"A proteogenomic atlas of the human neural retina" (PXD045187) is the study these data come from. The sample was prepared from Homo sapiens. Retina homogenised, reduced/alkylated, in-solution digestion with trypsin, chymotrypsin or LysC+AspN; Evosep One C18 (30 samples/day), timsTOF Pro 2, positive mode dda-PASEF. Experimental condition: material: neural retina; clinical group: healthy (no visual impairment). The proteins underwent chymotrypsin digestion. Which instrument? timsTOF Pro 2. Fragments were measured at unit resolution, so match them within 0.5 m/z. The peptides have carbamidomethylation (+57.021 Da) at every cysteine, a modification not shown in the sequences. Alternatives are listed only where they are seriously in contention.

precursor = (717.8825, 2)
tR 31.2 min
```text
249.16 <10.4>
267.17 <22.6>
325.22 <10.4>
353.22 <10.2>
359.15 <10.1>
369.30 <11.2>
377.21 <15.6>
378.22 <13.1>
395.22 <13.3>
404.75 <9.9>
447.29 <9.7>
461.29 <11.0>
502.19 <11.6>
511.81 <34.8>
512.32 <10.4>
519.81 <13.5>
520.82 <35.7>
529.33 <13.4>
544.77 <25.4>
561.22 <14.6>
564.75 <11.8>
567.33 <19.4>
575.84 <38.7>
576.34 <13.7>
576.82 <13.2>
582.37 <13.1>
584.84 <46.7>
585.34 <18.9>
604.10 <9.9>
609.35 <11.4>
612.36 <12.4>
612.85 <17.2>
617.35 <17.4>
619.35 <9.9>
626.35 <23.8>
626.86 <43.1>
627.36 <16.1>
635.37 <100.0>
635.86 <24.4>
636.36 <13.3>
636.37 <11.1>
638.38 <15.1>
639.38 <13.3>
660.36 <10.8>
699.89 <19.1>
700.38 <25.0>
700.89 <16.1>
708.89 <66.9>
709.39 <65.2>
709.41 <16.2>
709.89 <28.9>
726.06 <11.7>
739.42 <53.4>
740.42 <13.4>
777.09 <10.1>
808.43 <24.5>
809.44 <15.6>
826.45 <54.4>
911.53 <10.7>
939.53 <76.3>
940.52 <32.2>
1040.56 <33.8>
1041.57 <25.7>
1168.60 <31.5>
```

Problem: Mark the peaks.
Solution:
267.17 → y2 +TF
395.22 → y3 +Q
609.35 → y5 +LT
369.30 → b3 +VRL
638.38 → b6 +PDG
739.42 → b7 +T
826.45 → b8 +S
939.53 → b9 +L
1040.56 → b10 +T
520.82 → b10^2
1168.60 → b11 +Q
584.84 → b11^2
635.37 → b12^2 +T
249.16 → y2-H2O
377.21 → y3-H2O
808.43 → b8-H2O
911.53 → a9
708.89 → precursor-H2O^2
740.42 → b7 M+1
940.52 → b9 M+1
1041.57 → b10 M+1

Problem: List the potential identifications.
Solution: VRLPDGTSLTQTF, 0.99

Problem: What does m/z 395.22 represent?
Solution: The peak at m/z 395.22 is y3: the last 3 residues (QTF), charge 1+.

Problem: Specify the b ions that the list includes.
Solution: b3, b6, b7, b8, b9, b10, b11 and b12.

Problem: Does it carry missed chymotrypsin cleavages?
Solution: Missed cleavage count: 1; located after L9.